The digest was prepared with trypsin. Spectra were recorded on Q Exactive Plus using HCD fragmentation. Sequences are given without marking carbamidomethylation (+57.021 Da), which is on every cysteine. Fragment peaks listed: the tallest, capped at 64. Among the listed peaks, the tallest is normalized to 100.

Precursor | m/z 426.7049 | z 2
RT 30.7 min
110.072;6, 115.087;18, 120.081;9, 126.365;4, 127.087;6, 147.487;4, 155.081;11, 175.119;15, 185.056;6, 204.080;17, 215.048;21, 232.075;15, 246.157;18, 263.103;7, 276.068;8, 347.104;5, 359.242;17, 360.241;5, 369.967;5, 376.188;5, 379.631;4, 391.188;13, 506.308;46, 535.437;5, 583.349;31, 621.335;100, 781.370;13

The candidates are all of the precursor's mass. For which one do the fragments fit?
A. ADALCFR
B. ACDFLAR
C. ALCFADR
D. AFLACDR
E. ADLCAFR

Answer B: ACDFLAR. Tally of matched b and y ions: 3 for A, 9 for B, 3 for C, 3 for D and 3 for E.

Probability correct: 99%
Fragment annotation: 120.08 immonium F, 175.12 y1, 204.08 a2, 232.08 b2, 246.16 y2, 263.10 internal DF, 276.07 internal CD, 347.10 b3, 359.24 y3, 376.19 internal DFL, 391.19 y6^2, 506.31 y4, 621.34 y5, 781.37 y6